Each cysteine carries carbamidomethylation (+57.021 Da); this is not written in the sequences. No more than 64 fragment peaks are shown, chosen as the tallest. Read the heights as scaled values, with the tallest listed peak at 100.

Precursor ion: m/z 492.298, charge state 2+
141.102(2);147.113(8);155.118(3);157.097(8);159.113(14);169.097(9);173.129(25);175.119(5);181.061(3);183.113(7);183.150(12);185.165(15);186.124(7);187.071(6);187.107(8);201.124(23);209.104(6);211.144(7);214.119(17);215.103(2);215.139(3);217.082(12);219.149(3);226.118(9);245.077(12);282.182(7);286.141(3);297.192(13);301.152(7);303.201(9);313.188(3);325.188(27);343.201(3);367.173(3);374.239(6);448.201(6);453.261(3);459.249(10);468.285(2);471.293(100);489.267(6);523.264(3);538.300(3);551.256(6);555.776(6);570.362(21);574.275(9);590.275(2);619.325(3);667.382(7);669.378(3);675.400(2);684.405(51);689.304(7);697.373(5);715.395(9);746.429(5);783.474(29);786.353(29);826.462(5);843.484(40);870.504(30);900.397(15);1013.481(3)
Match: LSVNVPAGVK 0.99
Elemental formula: C44H78N12O13; Calculated mass: 982.5811 Da; Cleavages seen: 8 of 9; Precursor neutral mass: 982.581 Da
Peak annotations:
471.29	y(5)
684.41	y(7)
870.50	y(9)
783.47	y(8)
325.19	internal-VPAG
173.13	a(2)
201.12	b(2)
570.36	y(6)
214.12	internal-VN
159.11	internal-SV-CO
226.12	internal-PAG
303.20	y(3)
169.10	internal-PA
187.11	internal-SV
157.10	internal-GV
147.11	y(1)
667.38	y(7)-NH3
183.11	b(2)-H2O
301.15	internal-SVN
186.12	internal-VN-CO
282.18	b(3)-H2O
374.24	y(4)
313.19	internal-VNV
141.10	internal-PA-CO

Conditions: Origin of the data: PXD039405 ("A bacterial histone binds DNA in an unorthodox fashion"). Experimental condition: organism: Bdellovibrio bacteriovorus; material: cells; extract: whole cell extract; method: Q Exactive, HCD, 120 min gradient. Digested with trypsin. Fragmentation | HCD.